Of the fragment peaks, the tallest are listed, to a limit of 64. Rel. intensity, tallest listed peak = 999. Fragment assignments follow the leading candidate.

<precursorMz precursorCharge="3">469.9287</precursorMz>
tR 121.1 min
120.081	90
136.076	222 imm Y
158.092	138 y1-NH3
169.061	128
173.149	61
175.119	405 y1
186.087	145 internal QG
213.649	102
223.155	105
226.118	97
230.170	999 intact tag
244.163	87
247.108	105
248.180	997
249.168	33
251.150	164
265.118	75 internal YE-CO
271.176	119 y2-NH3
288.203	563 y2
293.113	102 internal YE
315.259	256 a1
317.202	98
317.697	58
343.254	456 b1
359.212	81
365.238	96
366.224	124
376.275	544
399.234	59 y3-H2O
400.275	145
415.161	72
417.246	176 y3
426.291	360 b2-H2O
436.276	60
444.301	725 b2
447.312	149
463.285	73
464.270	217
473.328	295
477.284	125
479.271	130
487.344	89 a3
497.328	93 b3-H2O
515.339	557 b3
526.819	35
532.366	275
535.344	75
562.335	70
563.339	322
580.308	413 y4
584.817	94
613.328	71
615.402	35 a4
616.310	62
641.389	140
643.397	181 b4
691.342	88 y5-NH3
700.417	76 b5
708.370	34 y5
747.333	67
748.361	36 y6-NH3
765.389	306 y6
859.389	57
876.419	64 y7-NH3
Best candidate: (+229.16)-ITAQGQYELR
Confidence: very likely, 90%
Lower-ranked matches: none
Modified residues: a TMT 6/10/11-plex tag on the N-terminus; Theoretical neutral mass: 1406.7721 Da; Precursor mass error: -5.5 ppm; Backbone bonds with an ion: 9 of 9; Taxon: Homo sapiens; Measured neutral mass: 1406.764 Da

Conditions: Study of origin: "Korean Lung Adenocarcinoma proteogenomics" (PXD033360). The analysed material came from Homo sapiens. The sample: material: lung tissue; clinical group: never-smoker lung adenocarcinoma without EGFR or ALK alteration; extract: tryptic peptides, high-pH reversed-phase fraction, global proteome; fraction: 16. The proteins were cleaved with trypsin. Run on Q Exactive, fragmented with HCD.